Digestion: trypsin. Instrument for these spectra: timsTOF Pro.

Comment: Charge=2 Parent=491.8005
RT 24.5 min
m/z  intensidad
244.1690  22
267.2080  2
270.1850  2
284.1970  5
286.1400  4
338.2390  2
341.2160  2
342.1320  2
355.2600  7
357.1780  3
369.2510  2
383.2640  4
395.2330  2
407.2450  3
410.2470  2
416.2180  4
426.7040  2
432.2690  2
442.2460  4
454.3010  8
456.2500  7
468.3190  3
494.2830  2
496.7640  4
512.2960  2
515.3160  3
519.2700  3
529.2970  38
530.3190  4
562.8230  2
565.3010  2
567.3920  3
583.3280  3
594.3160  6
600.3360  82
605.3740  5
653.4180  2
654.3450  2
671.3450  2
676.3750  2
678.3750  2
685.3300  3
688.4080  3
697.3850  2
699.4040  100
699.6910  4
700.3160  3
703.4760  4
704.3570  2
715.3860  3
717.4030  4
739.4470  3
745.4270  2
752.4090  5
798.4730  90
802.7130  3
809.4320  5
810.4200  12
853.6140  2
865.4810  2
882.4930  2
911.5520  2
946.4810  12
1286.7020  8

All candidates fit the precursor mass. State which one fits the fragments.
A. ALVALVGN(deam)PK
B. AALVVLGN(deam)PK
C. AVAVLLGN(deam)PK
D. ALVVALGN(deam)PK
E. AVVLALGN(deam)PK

Candidate D, ALVVALGN(deam)PK. b and y ions with a match: 9 for A, 7 for B, 8 for C, 12 for D and 10 for E.

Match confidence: 0.98
Peak assignments:
244.1690,y2
416.2180,y4
529.2970,y5
600.3360,y6
699.4040,y7
798.4730,y8
911.5520,y9
284.1970,b3
383.2640,b4
454.3010,b5
567.3920,b6
739.4470,b8
286.1400,internal LGN(deam)
341.2160,internal VALG
357.1780,internal ALGN(deam)